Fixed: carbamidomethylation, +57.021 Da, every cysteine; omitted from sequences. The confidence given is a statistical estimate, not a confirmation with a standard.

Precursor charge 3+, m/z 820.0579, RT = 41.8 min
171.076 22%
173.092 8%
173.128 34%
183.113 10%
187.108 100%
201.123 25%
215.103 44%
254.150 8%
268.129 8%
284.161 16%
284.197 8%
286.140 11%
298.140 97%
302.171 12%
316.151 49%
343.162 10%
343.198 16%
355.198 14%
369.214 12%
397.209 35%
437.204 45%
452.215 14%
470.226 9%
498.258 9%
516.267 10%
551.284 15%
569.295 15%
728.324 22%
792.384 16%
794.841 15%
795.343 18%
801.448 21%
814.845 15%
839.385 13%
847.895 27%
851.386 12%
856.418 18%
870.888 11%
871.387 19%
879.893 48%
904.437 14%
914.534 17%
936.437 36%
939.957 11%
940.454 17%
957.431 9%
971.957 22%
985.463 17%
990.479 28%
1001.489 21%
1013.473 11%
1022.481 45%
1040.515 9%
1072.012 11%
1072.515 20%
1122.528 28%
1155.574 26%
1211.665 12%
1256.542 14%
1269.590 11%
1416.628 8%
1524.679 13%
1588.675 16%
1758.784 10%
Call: DVTVTAIGIGDM(ox)FHEKHESENL (near certain, 99%)
Elemental formula: C105H164N28O38S | Calculated mass: 2457.1482 Da | Intensity explained: 77% | Bonds covered: 14 of 21 | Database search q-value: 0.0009 | Protein's organism: Homo sapiens | Specificity: one end was not made by the enzyme
What each peak is:
- int. TA, 173.092
- int. VT-CO, 173.128
- int. VT-H2O, 183.113
- a2+, 187.108
- int. VT, 201.123
- b2+, 215.103
- int. TVT-H2O, 284.161
- int. IGI, 284.197
- int. IGD, 286.140
- b3-H2O+, 298.140
- int. TVT, 302.171
- b3+, 316.151
- int. GIGD, 343.162
- int. TAIG, 343.198
- b4-H2O+, 397.209
- b5-H2O+, 498.258
- b5+, 516.267
- b6-H2O+, 569.295
- y6+, 728.324
- y13++, 794.841
- y13++ 13C, 795.343
- y7-NH3+, 839.385
- y15-CH4SO++, 847.895
- y14++, 851.386
- y7+, 856.418
- y15-H2O++, 870.888
- y15-NH3++, 871.387
- y15++, 879.893
- y16-CH4SO++, 904.437
- y16++, 936.437
- y17-CH4SO++, 939.957
- y17-CH4SO++ 13C, 940.454
- y17++, 971.957
- y8+, 985.463
- y18-CH4SO++, 990.479
- y18-H2O++, 1013.473
- y18++, 1022.481
- y19++, 1072.012
- y19++ 13C, 1072.515
- y9+, 1122.528
- y10+, 1269.590
- y11+, 1416.628
- y13-CH4SO+, 1524.679
- y13+, 1588.675
- y15+, 1758.784

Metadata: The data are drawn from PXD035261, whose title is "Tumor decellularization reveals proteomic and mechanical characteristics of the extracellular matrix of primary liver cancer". This one is from Homo sapiens. The protease here was trypsin. Instrument: Orbitrap Fusion Lumos, HCD.